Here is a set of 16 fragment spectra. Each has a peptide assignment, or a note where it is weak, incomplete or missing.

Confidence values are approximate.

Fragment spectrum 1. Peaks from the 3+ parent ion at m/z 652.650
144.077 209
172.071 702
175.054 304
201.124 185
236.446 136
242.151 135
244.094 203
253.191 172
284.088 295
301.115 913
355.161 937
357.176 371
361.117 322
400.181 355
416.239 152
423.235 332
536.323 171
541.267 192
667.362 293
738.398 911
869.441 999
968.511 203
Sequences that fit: no confident match
Neutral mass: 1954.928 Da

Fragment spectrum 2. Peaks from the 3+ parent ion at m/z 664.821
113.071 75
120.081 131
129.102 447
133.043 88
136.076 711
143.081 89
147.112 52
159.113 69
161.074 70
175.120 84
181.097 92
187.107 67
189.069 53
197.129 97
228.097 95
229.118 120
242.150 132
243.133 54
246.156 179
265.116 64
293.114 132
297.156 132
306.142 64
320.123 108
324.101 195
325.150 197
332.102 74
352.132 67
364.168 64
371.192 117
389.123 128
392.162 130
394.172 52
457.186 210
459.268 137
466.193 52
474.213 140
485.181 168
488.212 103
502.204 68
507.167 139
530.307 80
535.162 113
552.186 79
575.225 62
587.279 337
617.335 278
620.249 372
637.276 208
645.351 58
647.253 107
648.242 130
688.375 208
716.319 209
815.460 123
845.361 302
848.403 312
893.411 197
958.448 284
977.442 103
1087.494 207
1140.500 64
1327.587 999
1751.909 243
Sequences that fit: no peptide assigned
Neutral mass: 1991.441 Da

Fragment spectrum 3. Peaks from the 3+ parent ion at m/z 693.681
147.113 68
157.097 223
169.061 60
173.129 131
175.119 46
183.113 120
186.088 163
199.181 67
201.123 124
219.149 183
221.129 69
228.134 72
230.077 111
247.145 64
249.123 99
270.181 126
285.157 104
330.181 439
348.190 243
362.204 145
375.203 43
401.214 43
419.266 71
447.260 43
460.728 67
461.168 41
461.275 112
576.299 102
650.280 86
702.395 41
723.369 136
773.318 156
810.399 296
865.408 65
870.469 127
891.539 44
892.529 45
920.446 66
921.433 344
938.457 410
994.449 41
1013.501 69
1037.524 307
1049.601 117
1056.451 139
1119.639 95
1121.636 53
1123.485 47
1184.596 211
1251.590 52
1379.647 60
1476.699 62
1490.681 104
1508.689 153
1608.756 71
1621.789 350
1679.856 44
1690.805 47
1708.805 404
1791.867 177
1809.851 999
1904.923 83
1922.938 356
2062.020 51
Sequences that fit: no peptide assigned
Neutral mass: 2078.021 Da

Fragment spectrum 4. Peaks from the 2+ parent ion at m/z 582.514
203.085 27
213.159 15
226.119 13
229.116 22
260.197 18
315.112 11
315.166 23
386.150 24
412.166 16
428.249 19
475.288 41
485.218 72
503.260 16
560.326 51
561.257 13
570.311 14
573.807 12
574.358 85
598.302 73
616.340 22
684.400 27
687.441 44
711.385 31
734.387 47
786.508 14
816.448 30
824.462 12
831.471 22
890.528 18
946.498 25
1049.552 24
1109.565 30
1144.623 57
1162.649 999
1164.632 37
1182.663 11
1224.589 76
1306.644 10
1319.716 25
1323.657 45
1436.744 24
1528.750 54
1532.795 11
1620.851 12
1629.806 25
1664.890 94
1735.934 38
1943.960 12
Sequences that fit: no confident match
Neutral mass: 1163.013 Da

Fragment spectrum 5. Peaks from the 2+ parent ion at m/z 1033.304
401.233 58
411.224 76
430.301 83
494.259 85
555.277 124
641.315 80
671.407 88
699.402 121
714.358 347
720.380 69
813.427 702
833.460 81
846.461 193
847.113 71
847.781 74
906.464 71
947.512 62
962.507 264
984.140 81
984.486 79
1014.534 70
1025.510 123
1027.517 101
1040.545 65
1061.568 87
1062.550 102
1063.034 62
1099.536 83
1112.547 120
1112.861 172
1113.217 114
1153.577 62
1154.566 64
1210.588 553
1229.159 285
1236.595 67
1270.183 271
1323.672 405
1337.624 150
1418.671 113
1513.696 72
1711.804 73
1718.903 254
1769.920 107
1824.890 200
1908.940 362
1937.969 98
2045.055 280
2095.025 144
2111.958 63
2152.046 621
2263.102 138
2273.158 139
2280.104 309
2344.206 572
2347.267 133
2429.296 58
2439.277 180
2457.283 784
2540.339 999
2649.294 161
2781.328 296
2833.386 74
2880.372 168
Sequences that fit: no peptide assigned
Neutral mass: 2064.593 Da

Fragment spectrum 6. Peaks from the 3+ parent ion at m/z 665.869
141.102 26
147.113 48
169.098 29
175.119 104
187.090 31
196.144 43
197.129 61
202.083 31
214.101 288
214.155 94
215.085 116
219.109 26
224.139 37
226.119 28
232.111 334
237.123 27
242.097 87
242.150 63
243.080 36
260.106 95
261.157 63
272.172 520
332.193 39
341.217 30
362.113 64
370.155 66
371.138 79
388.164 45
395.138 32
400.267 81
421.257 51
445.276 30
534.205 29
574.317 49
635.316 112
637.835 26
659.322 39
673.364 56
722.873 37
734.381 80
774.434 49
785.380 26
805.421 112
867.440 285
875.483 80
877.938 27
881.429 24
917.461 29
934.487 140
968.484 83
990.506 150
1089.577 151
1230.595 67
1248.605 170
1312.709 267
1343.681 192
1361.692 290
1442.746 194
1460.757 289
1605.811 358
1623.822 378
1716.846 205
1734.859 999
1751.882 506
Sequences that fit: unassigned
Neutral mass: 1994.585 Da

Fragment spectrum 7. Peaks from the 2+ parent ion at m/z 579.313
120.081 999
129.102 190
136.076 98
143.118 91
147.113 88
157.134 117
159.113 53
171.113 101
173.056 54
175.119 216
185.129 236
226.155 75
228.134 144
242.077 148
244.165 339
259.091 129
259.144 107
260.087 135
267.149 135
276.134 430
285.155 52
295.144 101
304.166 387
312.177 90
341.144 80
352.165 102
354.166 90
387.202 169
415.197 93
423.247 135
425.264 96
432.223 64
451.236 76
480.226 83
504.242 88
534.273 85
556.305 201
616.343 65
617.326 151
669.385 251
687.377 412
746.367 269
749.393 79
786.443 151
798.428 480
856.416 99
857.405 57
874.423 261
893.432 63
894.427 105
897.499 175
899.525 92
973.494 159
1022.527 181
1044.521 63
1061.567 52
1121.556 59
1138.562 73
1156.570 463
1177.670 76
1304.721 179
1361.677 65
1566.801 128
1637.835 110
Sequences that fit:
  IAVQELEEAR: 99%
Chemical formula: C49H84N14O18
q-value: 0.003
Neutral mass: 1156.611 Da
Order not fixed by the main ion series: E7-A9
Explained peaks: 157.134 is a2, 175.119 is y1, 185.129 is b2, 504.242 is y4, 617.326 is y5, 746.367 is y6, 856.416 is y7-H2O, 857.405 is y7-NH3, 874.423 is y7, 973.494 is y8, 1044.521 is y9

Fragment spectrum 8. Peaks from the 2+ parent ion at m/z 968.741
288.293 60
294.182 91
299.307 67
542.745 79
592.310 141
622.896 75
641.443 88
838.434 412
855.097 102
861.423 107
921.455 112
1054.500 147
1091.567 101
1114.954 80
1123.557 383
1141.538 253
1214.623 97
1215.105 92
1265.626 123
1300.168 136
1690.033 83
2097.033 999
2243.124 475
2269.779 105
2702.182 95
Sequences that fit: no confident match
Neutral mass: 1935.467 Da

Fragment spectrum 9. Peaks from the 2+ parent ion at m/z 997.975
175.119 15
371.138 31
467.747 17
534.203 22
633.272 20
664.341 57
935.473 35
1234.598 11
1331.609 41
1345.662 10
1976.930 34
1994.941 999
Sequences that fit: no peptide assigned
Neutral mass: 1993.935 Da

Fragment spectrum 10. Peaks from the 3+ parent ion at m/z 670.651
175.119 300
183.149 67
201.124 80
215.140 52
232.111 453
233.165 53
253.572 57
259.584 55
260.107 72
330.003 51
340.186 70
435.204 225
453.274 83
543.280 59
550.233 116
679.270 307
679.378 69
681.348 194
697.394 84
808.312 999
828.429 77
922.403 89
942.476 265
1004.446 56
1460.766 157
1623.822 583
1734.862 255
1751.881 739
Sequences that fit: none found
Neutral mass: 2008.931 Da

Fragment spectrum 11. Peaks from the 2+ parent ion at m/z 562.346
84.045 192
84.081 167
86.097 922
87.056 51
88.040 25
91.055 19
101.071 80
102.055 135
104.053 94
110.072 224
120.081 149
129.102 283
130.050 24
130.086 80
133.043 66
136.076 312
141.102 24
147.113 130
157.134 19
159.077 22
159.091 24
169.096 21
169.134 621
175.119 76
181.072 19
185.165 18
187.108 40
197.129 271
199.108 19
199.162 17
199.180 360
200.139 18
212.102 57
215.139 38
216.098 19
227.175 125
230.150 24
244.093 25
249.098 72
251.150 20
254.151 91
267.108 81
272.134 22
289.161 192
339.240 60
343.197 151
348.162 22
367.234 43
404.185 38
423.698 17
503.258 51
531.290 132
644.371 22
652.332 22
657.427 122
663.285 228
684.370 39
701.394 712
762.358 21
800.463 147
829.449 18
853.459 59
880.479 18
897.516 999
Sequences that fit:
  IIPVGIGNNVK: 98%
Chemical formula: C51H90N14O14
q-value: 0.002
Neutral mass: 1122.677 Da
Order not fixed by the main ion series: G7-V10
Explained peaks: 84.081 is imm(K-NH3), 86.097 is imm(L/I), 87.056 is imm(N), 129.102 is y1-H2O, 130.086 is y1-NH3, 147.113 is y1, 169.134 is internal PV-CO, 197.129 is internal PV, 199.180 is a2, 227.175 is b2, 254.151 is internal PVG, 343.197 is y3-NH3, 367.234 is internal IPVG, 531.290 is y5, 644.371 is y6, 684.370 is y7-NH3, 701.394 is y7, 800.463 is y8, 897.516 is y9

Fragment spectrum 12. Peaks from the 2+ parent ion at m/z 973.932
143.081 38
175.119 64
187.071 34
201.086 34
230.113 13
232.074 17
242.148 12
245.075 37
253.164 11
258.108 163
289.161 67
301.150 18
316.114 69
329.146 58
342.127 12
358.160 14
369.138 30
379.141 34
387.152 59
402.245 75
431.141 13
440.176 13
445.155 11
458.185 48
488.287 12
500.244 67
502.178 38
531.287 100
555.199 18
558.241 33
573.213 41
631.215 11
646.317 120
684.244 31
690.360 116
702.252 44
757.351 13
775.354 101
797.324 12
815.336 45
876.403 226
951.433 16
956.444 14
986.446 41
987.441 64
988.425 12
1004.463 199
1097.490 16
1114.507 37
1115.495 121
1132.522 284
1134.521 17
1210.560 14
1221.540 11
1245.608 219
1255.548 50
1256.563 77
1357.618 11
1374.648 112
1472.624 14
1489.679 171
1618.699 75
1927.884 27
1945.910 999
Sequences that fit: no peptide assigned
Neutral mass: 1945.849 Da

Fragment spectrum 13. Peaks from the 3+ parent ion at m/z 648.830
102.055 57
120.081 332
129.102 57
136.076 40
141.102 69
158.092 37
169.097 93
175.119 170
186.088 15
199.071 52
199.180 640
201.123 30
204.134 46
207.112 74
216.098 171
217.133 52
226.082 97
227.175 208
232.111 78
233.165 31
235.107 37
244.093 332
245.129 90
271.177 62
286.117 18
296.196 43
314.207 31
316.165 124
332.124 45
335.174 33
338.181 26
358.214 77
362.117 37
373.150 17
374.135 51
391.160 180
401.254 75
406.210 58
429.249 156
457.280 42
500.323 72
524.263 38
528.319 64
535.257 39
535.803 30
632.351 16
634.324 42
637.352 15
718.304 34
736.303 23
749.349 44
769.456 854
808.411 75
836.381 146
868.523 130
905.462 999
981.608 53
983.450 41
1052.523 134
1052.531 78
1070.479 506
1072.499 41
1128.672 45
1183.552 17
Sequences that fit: unassigned
Neutral mass: 1943.468 Da

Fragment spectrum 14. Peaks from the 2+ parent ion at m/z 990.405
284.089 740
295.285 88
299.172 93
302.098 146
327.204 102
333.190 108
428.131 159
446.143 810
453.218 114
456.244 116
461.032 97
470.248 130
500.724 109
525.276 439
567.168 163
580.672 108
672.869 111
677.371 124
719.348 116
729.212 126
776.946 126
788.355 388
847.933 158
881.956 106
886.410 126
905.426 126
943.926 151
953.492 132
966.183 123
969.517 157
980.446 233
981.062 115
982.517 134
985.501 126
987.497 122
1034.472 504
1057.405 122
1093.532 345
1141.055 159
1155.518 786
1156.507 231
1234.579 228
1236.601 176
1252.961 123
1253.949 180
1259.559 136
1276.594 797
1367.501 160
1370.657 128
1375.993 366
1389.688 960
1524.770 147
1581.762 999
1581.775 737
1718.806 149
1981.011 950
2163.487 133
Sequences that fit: unassigned
Neutral mass: 1978.795 Da

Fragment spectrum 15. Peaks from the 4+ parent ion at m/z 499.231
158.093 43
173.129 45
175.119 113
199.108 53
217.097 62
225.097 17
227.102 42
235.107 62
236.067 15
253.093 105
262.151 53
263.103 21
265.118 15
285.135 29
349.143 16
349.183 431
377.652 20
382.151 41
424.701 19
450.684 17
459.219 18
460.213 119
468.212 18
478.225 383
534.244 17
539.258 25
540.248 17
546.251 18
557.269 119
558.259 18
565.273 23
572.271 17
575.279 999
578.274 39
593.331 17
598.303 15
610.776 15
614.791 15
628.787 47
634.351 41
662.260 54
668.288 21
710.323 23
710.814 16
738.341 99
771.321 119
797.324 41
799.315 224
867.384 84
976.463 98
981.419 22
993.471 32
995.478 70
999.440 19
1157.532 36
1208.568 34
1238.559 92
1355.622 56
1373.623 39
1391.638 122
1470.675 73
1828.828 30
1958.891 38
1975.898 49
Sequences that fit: unknown
Neutral mass: 1992.895 Da

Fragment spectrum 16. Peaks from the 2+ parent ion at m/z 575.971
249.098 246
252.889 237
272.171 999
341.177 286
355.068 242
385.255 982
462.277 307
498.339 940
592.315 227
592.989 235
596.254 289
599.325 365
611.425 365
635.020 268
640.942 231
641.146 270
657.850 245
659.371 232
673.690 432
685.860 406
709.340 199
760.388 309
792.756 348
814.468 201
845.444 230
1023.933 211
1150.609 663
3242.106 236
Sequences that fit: not identified
Neutral mass: 1149.927 Da

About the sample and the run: The sample material stems from Nematostella vectensis. Cleavage enzyme: trypsin. These spectra were measured on Q Exactive. Multiply charged fragments may be listed at their singly charged m/z, since the data were charge-deconvoluted.